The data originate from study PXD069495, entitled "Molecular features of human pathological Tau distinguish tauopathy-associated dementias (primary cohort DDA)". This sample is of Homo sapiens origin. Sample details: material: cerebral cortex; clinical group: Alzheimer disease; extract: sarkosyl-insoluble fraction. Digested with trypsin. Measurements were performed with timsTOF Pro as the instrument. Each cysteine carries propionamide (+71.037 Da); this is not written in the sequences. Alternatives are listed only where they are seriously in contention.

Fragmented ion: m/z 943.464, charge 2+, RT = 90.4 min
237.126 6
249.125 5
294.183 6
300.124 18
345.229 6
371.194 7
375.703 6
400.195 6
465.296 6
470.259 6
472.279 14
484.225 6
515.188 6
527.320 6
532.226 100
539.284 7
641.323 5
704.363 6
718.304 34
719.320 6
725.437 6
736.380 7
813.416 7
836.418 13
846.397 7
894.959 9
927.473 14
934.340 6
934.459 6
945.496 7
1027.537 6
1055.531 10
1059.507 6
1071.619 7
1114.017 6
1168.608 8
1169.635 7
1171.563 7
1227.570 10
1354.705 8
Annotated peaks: 532.226 -> y5 | 718.304 -> y6 | 927.473 -> b8 | 1055.531 -> b9 | 1168.608 -> b10 | 1354.705 -> b11 | 1027.537 -> a9 | 934.459 -> p-H2O++
Plausible peptides:
1. VELSEQQLQLWPSDVD, 80%
Observed mass: 1884.913 Da